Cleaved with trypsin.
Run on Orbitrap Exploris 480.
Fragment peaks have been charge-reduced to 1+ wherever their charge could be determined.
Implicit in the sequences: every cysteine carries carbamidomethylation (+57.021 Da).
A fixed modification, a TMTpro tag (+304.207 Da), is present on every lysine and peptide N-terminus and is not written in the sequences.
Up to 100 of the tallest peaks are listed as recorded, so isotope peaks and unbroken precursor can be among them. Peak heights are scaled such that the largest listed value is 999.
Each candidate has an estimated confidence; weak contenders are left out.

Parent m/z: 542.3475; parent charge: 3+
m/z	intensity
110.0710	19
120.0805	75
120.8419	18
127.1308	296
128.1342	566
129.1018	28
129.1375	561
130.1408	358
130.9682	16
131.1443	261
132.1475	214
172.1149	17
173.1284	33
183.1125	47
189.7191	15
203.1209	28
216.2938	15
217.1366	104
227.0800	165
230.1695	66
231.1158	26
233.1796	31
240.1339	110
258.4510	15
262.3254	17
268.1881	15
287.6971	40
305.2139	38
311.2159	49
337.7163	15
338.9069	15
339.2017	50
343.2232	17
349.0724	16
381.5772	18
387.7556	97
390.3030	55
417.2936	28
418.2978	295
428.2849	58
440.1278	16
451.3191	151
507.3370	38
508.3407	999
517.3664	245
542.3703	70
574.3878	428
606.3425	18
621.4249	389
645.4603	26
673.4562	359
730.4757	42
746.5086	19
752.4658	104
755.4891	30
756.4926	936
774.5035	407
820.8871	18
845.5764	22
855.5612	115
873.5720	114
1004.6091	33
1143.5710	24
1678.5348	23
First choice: IVGVTVMLGK
Certainty: very high, 99%
PTMs: only the fixed ones
Calculated monoisotopic mass: 1624.0243 Da
Error: -2.2 ppm
Bond coverage: 9 of 9
Precursor neutral mass: 1624.021 Da
Ion assignments: {"127.1308": "tag reporter", "128.1342": "tag reporter", "129.1375": "tag reporter", "130.1408": "tag reporter", "131.1443": "tag reporter", "132.1475": "tag reporter", "203.1209": "internal VM-CO", "231.1158": "internal VM", "305.2139": "tag ion", "311.2159": "y3++", "390.3030": "a1", "418.2978": "b1", "451.3191": "y1", "508.3407": "y2", "517.3664": "b2", "574.3878": "b3", "621.4249": "y3", "645.4603": "a4", "673.4562": "b4", "746.5086": "a5", "752.4658": "y4", "756.4926": "b5-H2O", "774.5035": "b5", "845.5764": "a6", "855.5612": "b6-H2O", "873.5720": "b6", "1004.6091": "b7"}